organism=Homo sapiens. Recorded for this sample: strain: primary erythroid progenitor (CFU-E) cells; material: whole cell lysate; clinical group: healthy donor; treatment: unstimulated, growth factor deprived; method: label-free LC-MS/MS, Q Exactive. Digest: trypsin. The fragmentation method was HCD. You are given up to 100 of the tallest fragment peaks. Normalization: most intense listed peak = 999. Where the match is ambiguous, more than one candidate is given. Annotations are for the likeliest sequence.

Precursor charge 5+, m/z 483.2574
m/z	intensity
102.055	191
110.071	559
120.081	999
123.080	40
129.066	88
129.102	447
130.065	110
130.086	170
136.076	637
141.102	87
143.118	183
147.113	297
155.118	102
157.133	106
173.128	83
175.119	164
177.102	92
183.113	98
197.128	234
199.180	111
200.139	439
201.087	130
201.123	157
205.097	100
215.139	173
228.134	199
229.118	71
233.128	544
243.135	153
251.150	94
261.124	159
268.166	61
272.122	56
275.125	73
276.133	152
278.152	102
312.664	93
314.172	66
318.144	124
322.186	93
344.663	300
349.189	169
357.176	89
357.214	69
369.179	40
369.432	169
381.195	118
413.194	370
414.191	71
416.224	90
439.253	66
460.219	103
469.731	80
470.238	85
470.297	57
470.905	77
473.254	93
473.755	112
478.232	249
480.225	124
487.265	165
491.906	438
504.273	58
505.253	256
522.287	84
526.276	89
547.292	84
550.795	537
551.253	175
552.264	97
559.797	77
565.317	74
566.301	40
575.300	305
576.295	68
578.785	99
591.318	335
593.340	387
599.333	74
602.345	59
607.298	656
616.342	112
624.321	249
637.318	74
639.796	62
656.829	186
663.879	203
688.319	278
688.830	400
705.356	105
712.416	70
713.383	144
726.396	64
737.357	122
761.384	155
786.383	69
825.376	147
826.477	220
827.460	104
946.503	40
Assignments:
120.081	Imm-F
607.298	y11++
136.076	Imm-Y
110.071	Imm-H
233.128	internal PY-CO
200.139	a2
491.906	y13+++
688.830	y12++
413.194	y7++
575.300	y11-CH4SO++
344.663	y6++
688.319	y6
505.253	y9++
624.321	y6-CH4SO
228.134	b2
102.055	Imm-E
656.829	y12-CH4SO++
215.139	internal LE-CO
487.265	y5-CH4SO
175.119	y1
261.124	internal PY
201.123	internal DL-CO
761.384	y7-CH4SO
243.135	internal LE
276.133	y5++
825.376	y7
713.383	b6
318.144	internal PYG
480.225	y4
737.357	y13++
381.195	y7-CH4SO++
705.356	y13-CH4SO++
205.097	internal GF
578.785	y10++
251.150	internal IH
312.664	y6-CH4SO++
473.254	y9-CH4SO++
322.186	internal AIH
177.102	internal GF-CO
416.224	y4-CH4SO
357.176	b3
129.066	internal AG
469.731	y8++
275.125	internal HH
229.118	internal DL
357.214	internal LKD
439.253	internal DLLP
470.297	internal LKDL
Best match: NLELKDLLPYGFAIHHAGM(ox)TR
Estimated probability: 99%
Next best: nothing close
Modified residues: oxidation on M19 | Formula: C109H170N30O30S | Theoretical neutral mass: 2411.2420 Da | Cleavages seen: 14 of 20 | Source protein: U5 small nuclear ribonucleoprotein 200 kDa helicase (SNRNP200, O75643) | Protein positions: 771-791 | Protein's organism: Homo sapiens | Residues whose order the peaks leave open: N1-L2, L4-D6, G18-T20